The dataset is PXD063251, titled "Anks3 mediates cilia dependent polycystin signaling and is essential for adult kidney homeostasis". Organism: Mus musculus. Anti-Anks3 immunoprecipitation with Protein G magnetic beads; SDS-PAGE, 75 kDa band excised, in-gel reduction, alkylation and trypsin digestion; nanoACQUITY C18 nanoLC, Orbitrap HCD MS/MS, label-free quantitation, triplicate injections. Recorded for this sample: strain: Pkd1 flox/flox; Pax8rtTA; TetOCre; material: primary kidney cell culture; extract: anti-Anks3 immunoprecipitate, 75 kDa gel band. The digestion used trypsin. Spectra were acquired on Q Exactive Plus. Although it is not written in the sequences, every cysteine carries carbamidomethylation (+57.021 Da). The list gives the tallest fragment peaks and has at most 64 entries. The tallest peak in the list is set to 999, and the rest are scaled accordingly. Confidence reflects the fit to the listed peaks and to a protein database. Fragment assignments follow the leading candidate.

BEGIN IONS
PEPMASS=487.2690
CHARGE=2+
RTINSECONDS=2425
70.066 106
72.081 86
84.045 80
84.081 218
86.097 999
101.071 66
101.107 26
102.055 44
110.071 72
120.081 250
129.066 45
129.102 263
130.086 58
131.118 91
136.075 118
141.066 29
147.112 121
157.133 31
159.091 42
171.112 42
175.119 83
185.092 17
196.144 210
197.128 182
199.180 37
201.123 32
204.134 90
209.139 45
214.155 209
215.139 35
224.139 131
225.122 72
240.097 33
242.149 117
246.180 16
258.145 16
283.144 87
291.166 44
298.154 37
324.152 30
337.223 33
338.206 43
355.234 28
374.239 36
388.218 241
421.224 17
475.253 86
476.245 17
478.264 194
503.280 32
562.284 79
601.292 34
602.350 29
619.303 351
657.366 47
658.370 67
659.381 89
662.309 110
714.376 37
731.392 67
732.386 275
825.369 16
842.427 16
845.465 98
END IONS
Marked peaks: 147.112 y1 | 204.134 y2 | 291.166 y3 | 388.218 y4 | 475.253 y5 | 562.284 y6 | 619.303 y7 | 732.386 y8 | 845.465 y9 | 242.149 b2 | 355.234 b3 | 129.102 y1-H2O | 130.086 y1-NH3 | 601.292 y7-H2O | 714.376 y8-H2O | 224.139 b2-H2O | 225.122 b2-NH3 | 337.223 b3-H2O | 338.206 b3-NH3 | 101.071 a1 | 214.155 a2 | 478.264 precursor-H2O^2 | 171.112 internal LG | 185.092 internal SP | 258.145 internal LGS | 70.066 imm. P | 84.045 imm. Q-NH3 | 84.081 imm. K-NH3 | 86.097 imm. L/I | 101.107 imm. K
Peptide call: QLLGSSPSGK, probability 99%
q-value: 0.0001 | Species: Mus musculus